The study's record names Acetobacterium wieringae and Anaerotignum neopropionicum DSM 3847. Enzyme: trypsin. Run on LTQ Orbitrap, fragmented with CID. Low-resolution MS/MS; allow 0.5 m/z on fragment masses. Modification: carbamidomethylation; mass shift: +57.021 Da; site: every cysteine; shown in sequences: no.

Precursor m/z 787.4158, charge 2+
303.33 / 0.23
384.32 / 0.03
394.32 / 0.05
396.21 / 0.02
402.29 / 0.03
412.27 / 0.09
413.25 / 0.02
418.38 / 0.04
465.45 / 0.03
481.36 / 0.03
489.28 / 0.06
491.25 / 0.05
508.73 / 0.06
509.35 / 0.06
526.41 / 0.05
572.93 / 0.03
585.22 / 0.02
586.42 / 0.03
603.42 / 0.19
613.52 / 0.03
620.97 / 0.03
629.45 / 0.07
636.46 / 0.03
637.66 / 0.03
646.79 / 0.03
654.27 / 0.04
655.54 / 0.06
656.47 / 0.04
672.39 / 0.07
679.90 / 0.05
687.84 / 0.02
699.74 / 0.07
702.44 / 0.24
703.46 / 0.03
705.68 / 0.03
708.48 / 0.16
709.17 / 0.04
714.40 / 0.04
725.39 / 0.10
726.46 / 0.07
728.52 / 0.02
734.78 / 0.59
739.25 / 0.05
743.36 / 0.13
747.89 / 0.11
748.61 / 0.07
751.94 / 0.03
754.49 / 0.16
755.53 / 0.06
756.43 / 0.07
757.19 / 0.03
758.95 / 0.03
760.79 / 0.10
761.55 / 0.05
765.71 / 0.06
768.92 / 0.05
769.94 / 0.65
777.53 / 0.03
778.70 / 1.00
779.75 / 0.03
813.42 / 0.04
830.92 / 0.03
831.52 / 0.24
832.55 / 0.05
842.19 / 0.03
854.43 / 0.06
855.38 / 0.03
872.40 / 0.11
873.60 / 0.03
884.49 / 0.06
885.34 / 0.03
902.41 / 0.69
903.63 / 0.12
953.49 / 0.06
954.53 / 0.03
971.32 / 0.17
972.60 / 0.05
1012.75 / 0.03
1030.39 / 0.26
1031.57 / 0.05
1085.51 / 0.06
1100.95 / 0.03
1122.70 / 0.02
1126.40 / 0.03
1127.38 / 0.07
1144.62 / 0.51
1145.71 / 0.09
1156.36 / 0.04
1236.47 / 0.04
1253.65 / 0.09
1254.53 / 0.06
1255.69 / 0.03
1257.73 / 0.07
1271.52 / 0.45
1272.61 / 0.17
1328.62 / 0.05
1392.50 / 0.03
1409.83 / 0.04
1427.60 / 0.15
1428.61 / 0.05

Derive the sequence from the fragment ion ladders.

The precursor's neutral mass is 1572.817 Da, given m/z 787.4158 and charge 2+.

y-ion series, C-terminus onward, starting at 19.018 (water plus a proton):
y? 303.33: +284.31 = perhaps F + H, or H + M(+15.99), or K/Q + R (order unknown)
y? 418.38: +115.05 = D
y? 489.28: +70.90 = A
y? 603.42: +114.14 = N
y? 702.44: +99.02 = V
y? 831.52: +129.08 = E
y? 902.41: +70.89 = A
y? 1030.39: +127.98 = K/Q
y? 1144.62: +114.23 = N
y? 1257.73: +113.11 = L/I
Last y ion to whole peptide (MH+): 316.09 = perhaps C(+57.02) + R (order unknown)

Take a proton (1.007) as the start and read the b series from the N-terminus:
b? 672.39: +671.38 = an unread stretch
b? 743.36: +70.97 = A
b? 872.40: +129.04 = E
b? 971.32: +98.92 = V
b? 1085.51: +114.19 = N
b? 1271.52: +186.01 = perhaps W, or A + D, or E + G, or S + V (order unknown)
b? 1328.62: +57.10 = G
b? 1427.60: +98.98 = V
What remains between the final b ion and the whole peptide (MH+, less water)? 128.21 = K/Q

Reading, N- to C-terminus: [316.09]LN(K/Q)AEVNADGV(K/Q) (unresolved stretches are given as masses). Mass does not tell L from I, so L stands for either.

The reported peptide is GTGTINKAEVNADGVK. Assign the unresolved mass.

316.09 Da is GTGT, whose residues add up to 316.138.
Calculated mass 1572.811 Da; observed 1572.817 Da.

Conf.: confident
Assigned peaks:
m/z 303.33: y3
m/z 402.29: a5
m/z 412.27: b5-18
m/z 413.25: b5-18 isotope
m/z 418.38: y4
m/z 489.28: y5
m/z 585.22: y6-18
m/z 603.42: y6
m/z 654.27: b7-18
m/z 672.39: b7
m/z 702.44: y7
m/z 703.46: y7 isotope
m/z 708.48: y14^2
m/z 725.39: b8-18
m/z 743.36: b8
m/z 778.70: p-18^2
m/z 813.42: y8-18
m/z 831.52: y8
m/z 832.55: y8 isotope
m/z 854.43: b9-18
m/z 872.40: b9
m/z 884.49: y9-18
m/z 902.41: y9
m/z 953.49: b10-18
m/z 971.32: b10
m/z 1030.39: y10
m/z 1031.57: y10 isotope
m/z 1085.51: b11
m/z 1144.62: y11
m/z 1145.71: y11 isotope
m/z 1253.65: b13-18
m/z 1257.73: y12
m/z 1271.52: b13
m/z 1272.61: b13 isotope
m/z 1328.62: b14
m/z 1427.60: b15
m/z 1428.61: b15 isotope